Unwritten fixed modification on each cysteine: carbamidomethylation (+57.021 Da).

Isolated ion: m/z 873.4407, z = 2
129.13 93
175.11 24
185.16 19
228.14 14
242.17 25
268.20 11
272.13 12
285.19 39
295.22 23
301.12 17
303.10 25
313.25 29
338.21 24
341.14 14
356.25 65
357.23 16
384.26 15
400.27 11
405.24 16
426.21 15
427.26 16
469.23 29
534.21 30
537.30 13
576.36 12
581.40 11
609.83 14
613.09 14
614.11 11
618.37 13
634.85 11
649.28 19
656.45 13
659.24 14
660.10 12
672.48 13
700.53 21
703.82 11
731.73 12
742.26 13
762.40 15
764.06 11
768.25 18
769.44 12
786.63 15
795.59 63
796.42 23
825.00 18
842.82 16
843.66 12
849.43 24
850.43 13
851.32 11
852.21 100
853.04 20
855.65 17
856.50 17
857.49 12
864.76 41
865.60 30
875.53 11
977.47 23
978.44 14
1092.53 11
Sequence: (+43.01)-LKAIANDQSLDETER (leaning, 80%)
Precursor neutral mass: 1744.867 Da
Fragment assignments: a1 = 129.13, y1 = 175.11, b2-NH3 = 268.20, b2 = 285.19, b3-H2O = 338.21, b3 = 356.25, b3 isotope = 357.23, y3 = 405.24, b4 = 469.23, y4 = 534.21, y5 = 649.28, y6 = 762.40, y14++ = 795.59, y7 = 849.43, y7 isotope = 850.43, precursor-H2O++ = 864.76, y8 = 977.47, y8 isotope = 978.44, y9 = 1092.53

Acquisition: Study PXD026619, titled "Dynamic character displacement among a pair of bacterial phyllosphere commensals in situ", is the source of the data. Organisms in this study: Rhizobium sp. Leaf68 and Sphingomonas sp. Leaf257. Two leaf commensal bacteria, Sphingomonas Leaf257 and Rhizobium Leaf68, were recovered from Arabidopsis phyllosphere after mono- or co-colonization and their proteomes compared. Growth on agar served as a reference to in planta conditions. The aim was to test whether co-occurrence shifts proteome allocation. Enzymatic digestion was performed using trypsin. The spectra come from Orbitrap Fusion, and fragmentation was by HCD. Fragment m/z values are accurate only to about 0.5.